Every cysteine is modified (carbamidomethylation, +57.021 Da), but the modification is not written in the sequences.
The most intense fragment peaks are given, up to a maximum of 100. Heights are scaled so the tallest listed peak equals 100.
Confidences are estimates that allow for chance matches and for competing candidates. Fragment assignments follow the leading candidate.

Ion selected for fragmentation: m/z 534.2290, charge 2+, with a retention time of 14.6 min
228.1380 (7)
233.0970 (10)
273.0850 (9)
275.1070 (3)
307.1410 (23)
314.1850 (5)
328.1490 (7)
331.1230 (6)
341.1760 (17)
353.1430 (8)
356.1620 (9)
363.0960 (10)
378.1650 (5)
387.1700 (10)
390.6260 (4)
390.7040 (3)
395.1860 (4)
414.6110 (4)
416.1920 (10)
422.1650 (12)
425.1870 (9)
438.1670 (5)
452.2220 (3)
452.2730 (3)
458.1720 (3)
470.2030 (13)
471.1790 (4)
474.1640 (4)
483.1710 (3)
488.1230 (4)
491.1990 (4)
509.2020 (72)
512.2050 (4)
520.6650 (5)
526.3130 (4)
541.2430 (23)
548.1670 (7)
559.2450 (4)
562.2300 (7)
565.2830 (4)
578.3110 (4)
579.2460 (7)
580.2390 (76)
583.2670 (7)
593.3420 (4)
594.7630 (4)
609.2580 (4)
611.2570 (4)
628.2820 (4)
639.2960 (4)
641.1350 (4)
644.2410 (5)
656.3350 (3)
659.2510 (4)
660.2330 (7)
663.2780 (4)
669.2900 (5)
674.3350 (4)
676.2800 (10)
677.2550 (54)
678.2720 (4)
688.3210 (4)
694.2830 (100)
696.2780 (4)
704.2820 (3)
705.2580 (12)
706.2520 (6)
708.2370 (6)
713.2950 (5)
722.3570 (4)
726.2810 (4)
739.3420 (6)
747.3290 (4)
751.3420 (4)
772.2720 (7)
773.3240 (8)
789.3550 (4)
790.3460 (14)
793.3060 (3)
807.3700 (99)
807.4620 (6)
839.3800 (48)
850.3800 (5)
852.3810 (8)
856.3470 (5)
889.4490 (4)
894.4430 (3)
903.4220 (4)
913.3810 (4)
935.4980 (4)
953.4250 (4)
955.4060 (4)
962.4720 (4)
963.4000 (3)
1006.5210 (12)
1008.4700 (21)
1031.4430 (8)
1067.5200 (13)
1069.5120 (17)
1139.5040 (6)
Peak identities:
y2 307.14
y3 422.17
y4 509.20
y5 580.24
y6 694.28
y7 807.37
b5 559.25
y4-H2O 491.20
y5-H2O 562.23
y6-H2O 676.28
y6-NH3 677.26
y7-H2O 789.36
y7-NH3 790.35
y7-H2O²⁺ 395.19
b3-H2O 356.16
b4-H2O 470.20
b5-H2O 541.24
b6-H2O 628.28
a2 233.10
internal SDC 363.10
Assignment: EMLNASDCK
ID confidence: 0.99
Modified residues: only the fixed ones | Chemical formula: C41H70N12O17S2 | Monoisotopic mass: 1066.4423 Da | Precursor error: +1.0 ppm | Residues the ladder does not order: E1-M2, C8-K9

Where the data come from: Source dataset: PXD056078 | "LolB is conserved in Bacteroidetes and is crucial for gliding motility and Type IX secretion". The sample analysed here came from Flavobacterium johnsoniae. Proteins were digested with trypsin. Mass spectrometer: timsTOF Pro.